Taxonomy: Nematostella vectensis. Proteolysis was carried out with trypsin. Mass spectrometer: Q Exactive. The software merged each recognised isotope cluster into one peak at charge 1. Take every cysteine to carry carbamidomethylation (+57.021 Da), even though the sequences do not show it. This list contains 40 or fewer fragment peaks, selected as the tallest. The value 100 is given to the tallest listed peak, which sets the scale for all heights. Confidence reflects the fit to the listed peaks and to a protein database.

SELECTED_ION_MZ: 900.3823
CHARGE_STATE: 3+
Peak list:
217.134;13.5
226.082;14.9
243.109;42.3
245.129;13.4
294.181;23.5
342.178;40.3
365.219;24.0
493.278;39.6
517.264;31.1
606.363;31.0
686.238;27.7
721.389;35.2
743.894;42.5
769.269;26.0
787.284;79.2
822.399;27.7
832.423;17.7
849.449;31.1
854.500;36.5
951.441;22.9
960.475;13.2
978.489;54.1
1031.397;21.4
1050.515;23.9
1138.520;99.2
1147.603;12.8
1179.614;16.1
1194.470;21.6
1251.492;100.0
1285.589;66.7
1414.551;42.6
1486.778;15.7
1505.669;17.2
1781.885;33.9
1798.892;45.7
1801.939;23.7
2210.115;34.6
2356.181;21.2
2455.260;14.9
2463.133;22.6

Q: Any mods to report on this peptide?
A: No modifications to list.

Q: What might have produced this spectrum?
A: CDCHLTPFYGYFCEQDLGAAFK
ID confidence: very strong

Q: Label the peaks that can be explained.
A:
217.13: PF-CO internal
245.13: PF internal
294.18: y2
365.22: y3
493.28: y5
606.36: y6
686.24: b5
721.39: y7
769.27: b6-H2O
787.28: b6
832.42: y8-NH3
849.45: y8
960.48: y9-H2O
978.49: y9
1138.52: y10
1194.47: b9
1251.49: b10
1285.59: y11
1414.55: b11
1505.67: y13

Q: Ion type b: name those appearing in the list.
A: b5, b6, b9, b10 and b11.